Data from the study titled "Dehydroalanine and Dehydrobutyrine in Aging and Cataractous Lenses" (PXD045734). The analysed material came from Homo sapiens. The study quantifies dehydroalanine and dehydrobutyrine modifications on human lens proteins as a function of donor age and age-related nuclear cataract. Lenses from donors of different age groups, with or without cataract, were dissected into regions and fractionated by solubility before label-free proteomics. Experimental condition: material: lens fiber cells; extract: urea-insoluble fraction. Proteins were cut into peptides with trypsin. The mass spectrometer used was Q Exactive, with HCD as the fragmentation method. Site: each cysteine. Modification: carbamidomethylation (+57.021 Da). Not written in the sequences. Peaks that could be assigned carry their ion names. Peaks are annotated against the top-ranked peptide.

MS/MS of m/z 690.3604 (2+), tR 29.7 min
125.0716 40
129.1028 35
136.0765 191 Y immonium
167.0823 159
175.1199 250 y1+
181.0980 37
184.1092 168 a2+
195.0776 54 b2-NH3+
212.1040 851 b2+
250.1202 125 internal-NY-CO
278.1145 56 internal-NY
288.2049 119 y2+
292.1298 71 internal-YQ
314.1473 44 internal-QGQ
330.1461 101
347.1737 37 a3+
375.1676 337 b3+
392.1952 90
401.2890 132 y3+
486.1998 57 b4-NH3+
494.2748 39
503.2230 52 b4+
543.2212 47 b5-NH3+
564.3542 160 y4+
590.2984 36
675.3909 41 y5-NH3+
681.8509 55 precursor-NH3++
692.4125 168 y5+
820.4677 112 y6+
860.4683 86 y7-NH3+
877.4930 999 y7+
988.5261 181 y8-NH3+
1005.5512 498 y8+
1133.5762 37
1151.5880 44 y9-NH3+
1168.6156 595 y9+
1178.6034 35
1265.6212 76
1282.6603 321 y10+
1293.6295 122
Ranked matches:
#1 PNYQGQQYLLR, probability 0.99
Formula: C62H94N18O18 | Calculated monoisotopic mass: 1378.6993 Da | Precursor mass error: +5.0 ppm | Intensity explained: 88% | Bonds covered: 10 of 10 | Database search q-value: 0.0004 | Source protein: Gamma-crystallin C (CRYGC, P07315) | Location: 49-59 | Taxon: Homo sapiens | Measured neutral mass: 1378.706 Da | Residues whose order the peaks leave open: none